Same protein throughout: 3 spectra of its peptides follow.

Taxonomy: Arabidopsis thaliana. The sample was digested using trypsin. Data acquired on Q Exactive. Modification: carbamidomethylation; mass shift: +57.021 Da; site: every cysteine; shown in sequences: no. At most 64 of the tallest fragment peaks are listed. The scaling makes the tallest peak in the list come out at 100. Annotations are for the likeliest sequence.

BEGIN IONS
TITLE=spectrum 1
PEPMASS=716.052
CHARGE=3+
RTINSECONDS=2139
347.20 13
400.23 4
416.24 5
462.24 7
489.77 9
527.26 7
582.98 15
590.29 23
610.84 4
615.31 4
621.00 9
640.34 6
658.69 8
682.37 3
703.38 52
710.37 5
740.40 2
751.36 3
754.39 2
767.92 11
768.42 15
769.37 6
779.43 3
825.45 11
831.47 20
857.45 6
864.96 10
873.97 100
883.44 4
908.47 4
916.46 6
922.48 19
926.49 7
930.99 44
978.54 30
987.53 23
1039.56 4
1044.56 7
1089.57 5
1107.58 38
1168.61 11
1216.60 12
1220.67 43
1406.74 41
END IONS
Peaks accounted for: {"347.20": "y3", "462.24": "y4", "590.29": "y5", "703.38": "y6", "831.47": "y7", "416.24": "y7²⁺", "978.54": "y8", "489.77": "y8²⁺", "1107.58": "y9", "1220.67": "y10", "610.84": "y10²⁺", "1406.74": "y11", "767.92": "y12²⁺", "825.45": "y13²⁺", "873.97": "y14²⁺", "930.99": "y15²⁺", "621.00": "y15³⁺", "987.53": "y16²⁺", "658.69": "y16³⁺", "682.37": "y17³⁺", "740.40": "b7", "926.49": "b8", "1039.56": "b9", "1168.61": "b10", "1089.57": "y9-H2O", "864.96": "y14-H2O²⁺", "922.48": "y15-NH3²⁺", "908.47": "b8-H2O", "710.37": "precursor-NH3³⁺", "527.26": "PDKW internal", "640.34": "PDKWL internal", "768.42": "y12²⁺ M+1"}
Sequence: TALNPDKWLEFKLQDTAR
Estimated probability: 0.99
Alternatives: nothing close

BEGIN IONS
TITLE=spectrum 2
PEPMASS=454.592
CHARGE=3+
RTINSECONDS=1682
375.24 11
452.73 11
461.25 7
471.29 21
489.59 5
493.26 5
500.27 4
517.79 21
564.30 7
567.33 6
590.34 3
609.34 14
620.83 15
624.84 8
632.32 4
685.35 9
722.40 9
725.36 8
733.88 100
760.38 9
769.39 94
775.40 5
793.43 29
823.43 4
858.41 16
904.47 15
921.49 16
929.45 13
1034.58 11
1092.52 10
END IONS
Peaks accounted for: {"471.29": "y4", "722.40": "y6", "793.43": "y7", "921.49": "y8", "461.25": "y8²⁺", "1034.58": "y9", "517.79": "y9²⁺", "567.33": "y10²⁺", "624.84": "y11²⁺", "904.47": "y8-NH3"}
Sequence: LDVLQANHPNLK
Estimated probability: 0.99
Alternatives: nothing close

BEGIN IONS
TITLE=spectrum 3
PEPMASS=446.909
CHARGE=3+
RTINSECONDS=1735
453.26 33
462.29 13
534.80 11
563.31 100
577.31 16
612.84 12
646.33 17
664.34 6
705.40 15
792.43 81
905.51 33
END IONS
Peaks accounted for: {"577.31": "y5", "705.40": "y6", "792.43": "y7", "905.51": "y8", "453.26": "y8²⁺", "534.80": "y9²⁺", "563.31": "y10²⁺", "612.84": "y11²⁺"}
Sequence: GGVGYISKDMALK
Estimated probability: 0.99
Alternatives: nothing close

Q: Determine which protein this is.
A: NADH-cytochrome b5 reductase-like protein (CBR2, P83291).

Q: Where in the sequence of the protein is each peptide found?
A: TALNPDKWLEFKLQDTAR (71-88), LDVLQANHPNLK (238-249), GGVGYISKDMALK (263-275).

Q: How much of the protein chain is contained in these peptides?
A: 13% of the protein: 43 of 328 residues.